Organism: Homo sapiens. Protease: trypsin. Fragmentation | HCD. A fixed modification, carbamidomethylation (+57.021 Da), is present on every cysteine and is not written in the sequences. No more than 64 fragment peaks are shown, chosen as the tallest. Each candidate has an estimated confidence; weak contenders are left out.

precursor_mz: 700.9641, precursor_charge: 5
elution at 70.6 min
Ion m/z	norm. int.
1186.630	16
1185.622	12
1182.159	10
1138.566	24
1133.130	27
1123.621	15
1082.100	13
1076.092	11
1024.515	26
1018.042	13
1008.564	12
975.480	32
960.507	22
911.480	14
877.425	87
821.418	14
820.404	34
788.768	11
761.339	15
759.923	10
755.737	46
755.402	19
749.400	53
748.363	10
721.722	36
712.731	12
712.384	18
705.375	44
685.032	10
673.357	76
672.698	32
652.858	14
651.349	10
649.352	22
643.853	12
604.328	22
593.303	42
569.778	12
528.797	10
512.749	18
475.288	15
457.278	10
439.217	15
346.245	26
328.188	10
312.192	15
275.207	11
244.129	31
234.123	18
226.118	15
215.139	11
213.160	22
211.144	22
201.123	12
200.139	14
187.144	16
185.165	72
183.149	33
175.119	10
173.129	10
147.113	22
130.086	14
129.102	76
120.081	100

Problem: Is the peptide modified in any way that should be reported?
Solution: No, there is none to report.

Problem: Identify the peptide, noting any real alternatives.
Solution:
* LVDKFLEDVKKLYHSEAFTVNFGDTEEAKK (prob. 99%)

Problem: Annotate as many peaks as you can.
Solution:
  147.113 y1
  275.207 y2
  346.245 y3
  475.288 y4
  604.328 y5
  705.375 y6
  820.404 y7
  877.425 y8
  439.217 y8++
  512.749 y9++
  569.778 y10++
  213.160 b2
  328.188 b3
  960.507 b8
  672.698 b17+++
  721.722 b18+++
  755.402 b19+++
  129.102 y1-H2O
  130.086 y1-NH3
  457.278 y4-H2O
  185.165 a2
  173.129 internal-TV-CO
  200.139 internal-AK
  201.123 internal-TV
  244.129 internal-DK
  120.081 imm. F
  755.737 b19+++ 13C